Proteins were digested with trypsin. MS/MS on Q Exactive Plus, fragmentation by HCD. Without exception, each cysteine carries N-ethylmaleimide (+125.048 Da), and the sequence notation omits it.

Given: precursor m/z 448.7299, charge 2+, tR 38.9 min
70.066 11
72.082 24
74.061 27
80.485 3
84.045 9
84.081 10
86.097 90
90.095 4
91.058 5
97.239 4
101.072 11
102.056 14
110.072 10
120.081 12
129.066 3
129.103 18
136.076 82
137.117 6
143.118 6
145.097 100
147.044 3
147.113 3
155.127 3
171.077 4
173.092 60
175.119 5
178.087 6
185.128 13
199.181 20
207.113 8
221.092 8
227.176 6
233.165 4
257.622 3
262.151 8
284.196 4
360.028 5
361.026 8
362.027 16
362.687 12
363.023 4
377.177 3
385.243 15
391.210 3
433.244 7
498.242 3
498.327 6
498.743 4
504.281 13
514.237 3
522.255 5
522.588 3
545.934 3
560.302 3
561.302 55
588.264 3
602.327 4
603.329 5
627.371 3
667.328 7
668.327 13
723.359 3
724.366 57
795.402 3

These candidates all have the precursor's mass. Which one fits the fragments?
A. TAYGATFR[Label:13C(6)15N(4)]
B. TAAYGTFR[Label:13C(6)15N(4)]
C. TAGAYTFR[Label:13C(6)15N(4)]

Answer: A

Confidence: very high
Fragment annotation:
- a1, 74.061
- int. GA-CO, 101.072
- immonium F, 120.081
- int. GA, 129.066
- immonium Y, 136.076
- a2, 145.097
- b2, 173.092
- y1, 185.128
- int. YG, 221.092
- y6(2+), 362.687
- y3, 433.244
- y4, 504.281
- y5, 561.302
- y6, 724.366
- y7, 795.402